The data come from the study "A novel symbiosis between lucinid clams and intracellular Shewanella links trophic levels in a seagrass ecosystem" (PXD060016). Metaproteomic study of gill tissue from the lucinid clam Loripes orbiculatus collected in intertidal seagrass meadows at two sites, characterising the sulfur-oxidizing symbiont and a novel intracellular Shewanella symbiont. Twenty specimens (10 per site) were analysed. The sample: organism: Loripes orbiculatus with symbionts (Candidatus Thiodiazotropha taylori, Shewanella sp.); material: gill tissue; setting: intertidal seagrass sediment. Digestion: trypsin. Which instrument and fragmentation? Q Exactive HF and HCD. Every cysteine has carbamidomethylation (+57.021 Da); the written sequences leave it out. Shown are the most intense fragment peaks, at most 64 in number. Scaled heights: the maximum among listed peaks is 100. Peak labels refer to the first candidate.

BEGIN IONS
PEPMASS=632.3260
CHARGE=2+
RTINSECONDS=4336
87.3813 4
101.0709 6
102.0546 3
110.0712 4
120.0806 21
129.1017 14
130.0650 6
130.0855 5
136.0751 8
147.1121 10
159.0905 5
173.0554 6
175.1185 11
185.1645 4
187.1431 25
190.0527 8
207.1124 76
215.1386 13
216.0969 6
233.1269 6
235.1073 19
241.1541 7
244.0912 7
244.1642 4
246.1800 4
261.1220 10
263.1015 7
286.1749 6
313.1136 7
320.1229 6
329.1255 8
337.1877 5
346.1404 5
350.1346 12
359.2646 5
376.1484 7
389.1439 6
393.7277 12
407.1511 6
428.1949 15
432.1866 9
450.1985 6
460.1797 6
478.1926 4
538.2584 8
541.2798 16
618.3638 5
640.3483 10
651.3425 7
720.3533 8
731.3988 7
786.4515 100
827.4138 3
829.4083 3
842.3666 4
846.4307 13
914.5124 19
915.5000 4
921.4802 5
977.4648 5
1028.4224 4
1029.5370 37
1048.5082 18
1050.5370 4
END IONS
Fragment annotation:
786.4515 → y7
207.1124 → a2
1029.5370 → y10
120.0806 → immonium F
235.1073 → b2
914.5124 → y9
541.2798 → int PACVI
428.1949 → int PACV
129.1017 → y1-H2O
393.7277 → y7++
350.1346 → b3
147.1121 → y1
640.3483 → int PACVIV
329.1255 → int PAC
263.1015 → int FD
244.0912 → int DGA
389.1439 → b4-H2O
460.1797 → b5-H2O
407.1511 → b4
173.0554 → int DG
450.1985 → a5
320.1229 → int FDG
130.0855 → y1-NH3
359.2646 → y3
618.3638 → y5
478.1926 → b5
246.1800 → y2
Sequences that fit:
1. SFDGAPACVIVK (prob. 99%)
Modifications: only the fixed ones | Elemental formula: C56H90N14O17S | Monoisotopic mass: 1262.6329 Da | Precursor error: +3.6 ppm | Bonds covered: 8 of 11 | From protein: Bifunctional purine biosynthesis protein PurH (purH, A0A9E4N5T3) | Measured neutral mass: 1262.637 Da